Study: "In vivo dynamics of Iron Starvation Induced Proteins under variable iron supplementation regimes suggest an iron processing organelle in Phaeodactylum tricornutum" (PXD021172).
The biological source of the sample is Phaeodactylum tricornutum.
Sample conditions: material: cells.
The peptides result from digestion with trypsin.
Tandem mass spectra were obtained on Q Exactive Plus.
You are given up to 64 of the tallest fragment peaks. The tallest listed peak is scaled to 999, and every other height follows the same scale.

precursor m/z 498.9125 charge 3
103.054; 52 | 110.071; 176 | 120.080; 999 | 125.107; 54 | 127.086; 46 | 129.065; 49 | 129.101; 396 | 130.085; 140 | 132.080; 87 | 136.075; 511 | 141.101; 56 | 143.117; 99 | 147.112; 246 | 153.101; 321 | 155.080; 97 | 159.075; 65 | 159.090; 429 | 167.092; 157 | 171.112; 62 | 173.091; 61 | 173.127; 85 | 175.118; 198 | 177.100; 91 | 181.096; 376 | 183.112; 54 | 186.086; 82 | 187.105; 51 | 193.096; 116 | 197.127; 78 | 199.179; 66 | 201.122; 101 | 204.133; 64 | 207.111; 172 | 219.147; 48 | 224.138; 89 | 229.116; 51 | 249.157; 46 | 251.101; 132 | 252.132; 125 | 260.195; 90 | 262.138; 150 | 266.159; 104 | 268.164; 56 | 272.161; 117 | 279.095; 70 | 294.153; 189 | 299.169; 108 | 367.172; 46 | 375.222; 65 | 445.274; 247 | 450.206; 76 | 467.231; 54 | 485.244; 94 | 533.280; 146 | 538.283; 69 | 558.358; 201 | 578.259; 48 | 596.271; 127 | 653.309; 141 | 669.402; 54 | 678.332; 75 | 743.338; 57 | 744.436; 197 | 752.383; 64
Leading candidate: H(cam)VSSQFVDYLDK, probability 40% or (cam)-HVSSQFVDYLDK, probability 35%
Positional isomers that this scan does not fully resolve.
Precursor neutral mass: 1493.716 Da
Peak identities, taking the likeliest candidate:
F immonium: 120.080
Y immonium: 136.075
y1-H2O: 129.101
y1: 147.112
b2: 294.153
H immonium: 110.071
a1: 167.092
y2: 262.138
y5: 653.309
y1-NH3: 130.085
b5: 596.271
a2: 266.159
b4-H2O: 450.206
y4: 538.283
y3: 375.222
y6: 752.383
b6: 743.338
b5-H2O: 578.259